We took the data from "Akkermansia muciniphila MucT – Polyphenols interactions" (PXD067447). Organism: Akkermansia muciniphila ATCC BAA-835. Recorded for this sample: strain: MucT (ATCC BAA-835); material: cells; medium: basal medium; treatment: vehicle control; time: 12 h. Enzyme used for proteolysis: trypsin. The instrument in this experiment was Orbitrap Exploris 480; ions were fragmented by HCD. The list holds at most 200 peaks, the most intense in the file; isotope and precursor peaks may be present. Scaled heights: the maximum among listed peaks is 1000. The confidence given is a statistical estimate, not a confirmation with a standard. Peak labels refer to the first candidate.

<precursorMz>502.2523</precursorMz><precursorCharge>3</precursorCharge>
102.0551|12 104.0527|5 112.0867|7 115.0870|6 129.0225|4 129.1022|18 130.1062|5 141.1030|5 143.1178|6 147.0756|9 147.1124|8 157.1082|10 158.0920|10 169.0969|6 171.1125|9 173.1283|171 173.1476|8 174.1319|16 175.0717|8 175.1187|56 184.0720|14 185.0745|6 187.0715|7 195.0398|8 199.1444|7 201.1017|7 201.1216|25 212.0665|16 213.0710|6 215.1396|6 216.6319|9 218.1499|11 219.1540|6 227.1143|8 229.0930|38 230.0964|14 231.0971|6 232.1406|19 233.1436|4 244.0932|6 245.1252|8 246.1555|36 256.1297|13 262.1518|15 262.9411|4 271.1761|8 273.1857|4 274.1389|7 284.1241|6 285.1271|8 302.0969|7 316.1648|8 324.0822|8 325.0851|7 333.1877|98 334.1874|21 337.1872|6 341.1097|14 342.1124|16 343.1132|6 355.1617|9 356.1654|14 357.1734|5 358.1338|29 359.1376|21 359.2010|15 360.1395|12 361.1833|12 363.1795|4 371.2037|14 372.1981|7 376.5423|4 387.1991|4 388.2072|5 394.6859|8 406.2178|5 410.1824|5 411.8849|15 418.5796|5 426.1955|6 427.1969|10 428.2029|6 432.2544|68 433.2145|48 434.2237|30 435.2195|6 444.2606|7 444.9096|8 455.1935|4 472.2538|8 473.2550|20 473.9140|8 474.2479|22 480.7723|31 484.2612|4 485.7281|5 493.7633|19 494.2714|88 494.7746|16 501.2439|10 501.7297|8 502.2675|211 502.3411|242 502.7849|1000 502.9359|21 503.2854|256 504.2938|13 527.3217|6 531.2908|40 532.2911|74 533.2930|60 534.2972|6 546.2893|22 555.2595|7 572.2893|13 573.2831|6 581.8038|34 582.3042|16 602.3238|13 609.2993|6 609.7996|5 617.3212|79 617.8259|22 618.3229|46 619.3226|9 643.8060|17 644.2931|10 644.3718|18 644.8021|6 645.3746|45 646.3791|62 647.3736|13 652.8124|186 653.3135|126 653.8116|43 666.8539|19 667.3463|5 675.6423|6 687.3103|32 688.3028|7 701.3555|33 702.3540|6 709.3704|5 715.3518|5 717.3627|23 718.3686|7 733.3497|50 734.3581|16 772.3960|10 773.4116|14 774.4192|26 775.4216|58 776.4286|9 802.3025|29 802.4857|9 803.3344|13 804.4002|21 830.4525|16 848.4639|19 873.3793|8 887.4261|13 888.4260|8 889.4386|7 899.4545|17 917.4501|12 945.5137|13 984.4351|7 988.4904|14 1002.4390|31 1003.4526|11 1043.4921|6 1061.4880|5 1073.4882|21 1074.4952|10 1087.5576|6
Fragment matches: 175.1187: y1; 262.1518: y2; 333.1877: y3; 432.2544: y4; 216.6319: y4^2; 733.3497: y7; 804.4002: y8; 1061.4880: y10; 609.2993: y11^2; 652.8124: y12^2; 201.1216: b2; 444.2606: b4; 701.3555: b6; 772.3960: b7; 887.4261: b8; 1002.4390: b9; 1073.4882: b10; 157.1082: y1-H2O; 158.0920: y1-NH3; 245.1252: y2-NH3; 316.1648: y3-NH3; 1043.4921: y10-H2O; 643.8060: y12-H2O^2; 644.2931: y12-NH3^2; 984.4351: b9-H2O; 173.1283: a2; 302.0969: internal ADD; 372.1981: internal SRQ; 501.2439: internal SRQE; 102.0551: Imm-E; 112.0867: Imm-R-NH3; 174.1319: a2 13C; 334.1874: y3 13C; 609.7996: y11^2 13C; 653.3135: y12^2 13C; 653.8116: y12^2 13C2; 702.3540: b6 13C; 734.3581: y7 13C; 888.4260: b8 13C; 1074.4952: b10 13C
Peptide candidates:
#1 SISRQEADDAVASR, 0.99
Modifications: none | Molecular formula: C59H101N21O25 | Theoretical neutral mass: 1503.7277 Da | Mass error: +4.9 ppm | Explained intensity: 24% | Bond coverage: 11 of 13 | Protein: Secretion protein HlyD family protein (Amuc_1382, B2UKT3) | Organism: Akkermansia muciniphila | Precursor neutral mass: 1503.735 Da | Order not fixed by the main ion series: S1-I2, Q5-E6
Probably co-isolated: NNELVAEGR [z=2] - 229.0930: b2; 232.1406: y2; 358.1338: b3; 361.1833: y3; 531.2908: y5; 644.3718: y6; 773.4116: y7